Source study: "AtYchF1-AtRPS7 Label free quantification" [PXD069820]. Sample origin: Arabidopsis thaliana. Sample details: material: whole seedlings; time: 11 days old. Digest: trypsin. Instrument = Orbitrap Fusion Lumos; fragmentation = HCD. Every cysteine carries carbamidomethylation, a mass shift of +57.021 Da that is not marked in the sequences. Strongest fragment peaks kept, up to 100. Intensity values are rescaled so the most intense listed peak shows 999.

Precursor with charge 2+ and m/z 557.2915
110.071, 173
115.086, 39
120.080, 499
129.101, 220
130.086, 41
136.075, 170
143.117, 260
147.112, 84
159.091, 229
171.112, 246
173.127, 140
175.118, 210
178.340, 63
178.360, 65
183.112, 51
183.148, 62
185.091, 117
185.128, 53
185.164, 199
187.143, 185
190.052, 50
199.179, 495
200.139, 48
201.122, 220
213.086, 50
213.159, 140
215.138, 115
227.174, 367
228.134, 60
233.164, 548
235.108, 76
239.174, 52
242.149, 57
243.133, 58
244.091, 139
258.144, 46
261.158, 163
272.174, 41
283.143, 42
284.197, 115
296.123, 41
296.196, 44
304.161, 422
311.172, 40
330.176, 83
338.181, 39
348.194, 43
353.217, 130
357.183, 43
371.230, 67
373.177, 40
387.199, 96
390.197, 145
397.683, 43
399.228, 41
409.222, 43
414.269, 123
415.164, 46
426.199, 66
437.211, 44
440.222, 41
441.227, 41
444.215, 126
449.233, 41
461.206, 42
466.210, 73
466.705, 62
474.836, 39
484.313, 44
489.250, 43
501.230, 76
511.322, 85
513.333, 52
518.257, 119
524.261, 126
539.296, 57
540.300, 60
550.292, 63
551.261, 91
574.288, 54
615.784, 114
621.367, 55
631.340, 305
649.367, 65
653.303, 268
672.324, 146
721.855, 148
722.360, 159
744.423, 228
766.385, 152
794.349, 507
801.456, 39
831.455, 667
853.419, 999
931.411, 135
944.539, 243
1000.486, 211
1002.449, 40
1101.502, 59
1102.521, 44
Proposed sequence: LFSIEWYR
Match probability: 0.99
Molecular formula: C55H76N12O13; Calculated mass: 1112.5655 Da; Mass error: +2.7 ppm; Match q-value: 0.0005
Marked peaks: 120.080: immonium F, 136.075: immonium Y, 159.091: immonium W, 175.118: y(1), 233.164: a(2), 261.158: b(2), 338.181: y(2), 348.194: b(3), 524.261: y(3), 653.303: y(4), 766.385: y(5), 853.419: y(6), 1000.486: y(7)